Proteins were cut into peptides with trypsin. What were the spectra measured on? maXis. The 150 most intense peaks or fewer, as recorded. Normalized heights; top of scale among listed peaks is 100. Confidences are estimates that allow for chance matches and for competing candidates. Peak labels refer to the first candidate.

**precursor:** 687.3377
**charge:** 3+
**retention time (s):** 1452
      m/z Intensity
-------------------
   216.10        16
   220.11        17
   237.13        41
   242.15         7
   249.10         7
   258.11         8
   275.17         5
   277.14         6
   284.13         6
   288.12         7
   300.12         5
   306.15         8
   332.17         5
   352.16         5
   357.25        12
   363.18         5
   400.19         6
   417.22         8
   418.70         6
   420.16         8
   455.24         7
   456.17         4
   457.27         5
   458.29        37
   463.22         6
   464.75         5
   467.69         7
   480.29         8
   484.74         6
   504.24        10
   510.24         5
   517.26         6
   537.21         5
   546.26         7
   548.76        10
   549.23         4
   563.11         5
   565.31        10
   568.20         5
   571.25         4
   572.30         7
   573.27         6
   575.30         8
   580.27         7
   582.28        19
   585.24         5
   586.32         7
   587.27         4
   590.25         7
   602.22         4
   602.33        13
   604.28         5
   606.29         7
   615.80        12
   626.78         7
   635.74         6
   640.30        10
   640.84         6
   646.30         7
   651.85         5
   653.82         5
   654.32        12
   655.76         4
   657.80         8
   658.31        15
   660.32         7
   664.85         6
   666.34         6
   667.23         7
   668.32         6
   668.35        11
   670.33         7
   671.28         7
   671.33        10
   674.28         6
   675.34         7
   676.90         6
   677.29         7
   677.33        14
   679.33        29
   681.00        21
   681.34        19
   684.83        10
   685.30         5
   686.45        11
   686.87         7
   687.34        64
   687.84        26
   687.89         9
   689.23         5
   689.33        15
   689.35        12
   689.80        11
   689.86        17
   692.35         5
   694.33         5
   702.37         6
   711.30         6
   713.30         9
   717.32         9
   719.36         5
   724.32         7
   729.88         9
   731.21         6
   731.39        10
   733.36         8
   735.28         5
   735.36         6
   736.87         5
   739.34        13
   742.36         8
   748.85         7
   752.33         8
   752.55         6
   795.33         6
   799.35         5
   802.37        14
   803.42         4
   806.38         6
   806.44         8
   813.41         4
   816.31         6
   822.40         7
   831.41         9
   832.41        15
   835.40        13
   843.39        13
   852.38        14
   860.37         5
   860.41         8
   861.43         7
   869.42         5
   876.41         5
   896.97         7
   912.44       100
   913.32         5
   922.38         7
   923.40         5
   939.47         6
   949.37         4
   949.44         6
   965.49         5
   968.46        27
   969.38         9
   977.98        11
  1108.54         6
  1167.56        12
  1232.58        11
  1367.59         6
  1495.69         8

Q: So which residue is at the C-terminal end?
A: K (lysine).

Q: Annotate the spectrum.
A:
237.13,b2
306.15,b3-H2O
357.25,y3
458.29,y4
484.74,y8++
548.76,y9++
565.31,b5
606.29,b11-H2O++
687.34,parent+++
702.37,y6
739.34,y13-H2O++
822.40,b7
831.41,y7
843.39,b15-H2O++
852.38,b15++
860.41,y15-NH3++
876.41,b8-NH3
912.44,y16++
968.46,y8
1167.56,y10
1495.69,y13

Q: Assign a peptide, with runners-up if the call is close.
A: VHSQIQEAAQHEEDTPLK (prob. 0.99)

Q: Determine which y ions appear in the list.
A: y3, y4, y6, y7, y8, y9, y10, y13 and y16.

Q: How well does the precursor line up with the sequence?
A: -2.8 ppm, based on a calculated m/z of 687.3396.

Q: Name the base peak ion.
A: The m/z 912.44 peak is y16++, meaning the last 16 residues (SQIQEAAQHEEDTPLK), charge 2+.